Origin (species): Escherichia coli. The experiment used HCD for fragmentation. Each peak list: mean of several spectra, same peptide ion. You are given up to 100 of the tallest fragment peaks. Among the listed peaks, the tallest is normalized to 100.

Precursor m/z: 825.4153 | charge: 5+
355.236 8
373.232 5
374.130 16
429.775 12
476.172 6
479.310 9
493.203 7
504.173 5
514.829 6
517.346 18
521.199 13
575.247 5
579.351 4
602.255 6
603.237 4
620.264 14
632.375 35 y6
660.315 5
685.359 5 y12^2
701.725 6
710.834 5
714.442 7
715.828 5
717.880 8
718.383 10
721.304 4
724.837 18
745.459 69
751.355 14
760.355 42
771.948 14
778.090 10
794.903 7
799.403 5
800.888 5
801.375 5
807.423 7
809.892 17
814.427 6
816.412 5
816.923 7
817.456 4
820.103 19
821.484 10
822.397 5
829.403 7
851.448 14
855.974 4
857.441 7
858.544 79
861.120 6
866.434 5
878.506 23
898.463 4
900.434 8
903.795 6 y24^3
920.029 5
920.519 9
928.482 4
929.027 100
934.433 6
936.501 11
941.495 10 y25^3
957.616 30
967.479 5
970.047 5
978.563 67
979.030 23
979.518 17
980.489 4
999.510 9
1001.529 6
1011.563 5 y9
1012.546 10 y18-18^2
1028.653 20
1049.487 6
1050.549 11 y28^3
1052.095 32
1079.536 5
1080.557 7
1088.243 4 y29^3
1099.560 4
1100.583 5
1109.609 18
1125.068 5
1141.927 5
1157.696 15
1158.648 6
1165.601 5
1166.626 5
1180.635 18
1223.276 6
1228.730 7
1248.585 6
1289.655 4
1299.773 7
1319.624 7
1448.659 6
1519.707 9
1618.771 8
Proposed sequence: NQTLDEC(+57.02)LDVIIESAHSRFPVISEDKDHIEGILMAK
Estimated confidence: low, 60%
Next best: something else (low, 40%)